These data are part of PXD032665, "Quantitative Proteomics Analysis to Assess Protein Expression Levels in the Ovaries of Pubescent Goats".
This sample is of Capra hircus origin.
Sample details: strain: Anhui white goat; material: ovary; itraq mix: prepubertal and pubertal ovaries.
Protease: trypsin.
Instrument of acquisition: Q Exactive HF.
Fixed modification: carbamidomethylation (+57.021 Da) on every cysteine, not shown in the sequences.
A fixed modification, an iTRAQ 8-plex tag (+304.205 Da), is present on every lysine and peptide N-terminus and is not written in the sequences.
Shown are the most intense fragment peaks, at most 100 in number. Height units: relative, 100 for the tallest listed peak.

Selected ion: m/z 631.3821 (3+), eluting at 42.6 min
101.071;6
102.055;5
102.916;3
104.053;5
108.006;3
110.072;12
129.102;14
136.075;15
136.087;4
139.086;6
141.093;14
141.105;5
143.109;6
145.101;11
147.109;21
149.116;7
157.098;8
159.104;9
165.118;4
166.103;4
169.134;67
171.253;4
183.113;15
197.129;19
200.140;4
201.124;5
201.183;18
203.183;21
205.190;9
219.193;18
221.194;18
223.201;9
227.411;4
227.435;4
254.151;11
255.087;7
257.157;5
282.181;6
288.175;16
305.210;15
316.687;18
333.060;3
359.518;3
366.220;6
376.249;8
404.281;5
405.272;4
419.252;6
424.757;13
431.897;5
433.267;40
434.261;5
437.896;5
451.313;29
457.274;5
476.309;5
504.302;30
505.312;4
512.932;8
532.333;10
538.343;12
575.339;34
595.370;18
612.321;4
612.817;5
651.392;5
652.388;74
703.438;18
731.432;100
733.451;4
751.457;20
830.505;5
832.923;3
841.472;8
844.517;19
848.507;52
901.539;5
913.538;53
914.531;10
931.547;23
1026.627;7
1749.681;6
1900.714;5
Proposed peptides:
1. QAAGVISLPVGGSK - 99%
Elemental formula: C70[13C]14H146N22[15N]2O24; Mass error: -5.7 ppm; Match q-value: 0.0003
Annotation: {"451.31": "y1", "538.34": "y2", "595.37": "y3", "652.39": "y4", "751.46": "y5", "848.51": "y6", "424.76": "y6(2+)", "433.27": "b1", "504.30": "b2", "575.34": "b3", "731.43": "b5", "844.52": "b6", "931.55": "b7", "733.45": "y5-H2O", "830.51": "y6-H2O", "913.54": "b7-H2O", "914.53": "b7-NH3", "1026.63": "b8-H2O", "405.27": "a1", "476.31": "a2", "703.44": "a5", "129.10": "int GV-CO", "157.10": "int GV", "169.13": "int PV-CO", "197.13": "int PV", "101.07": "Q immonium", "305.21": "intact tag"}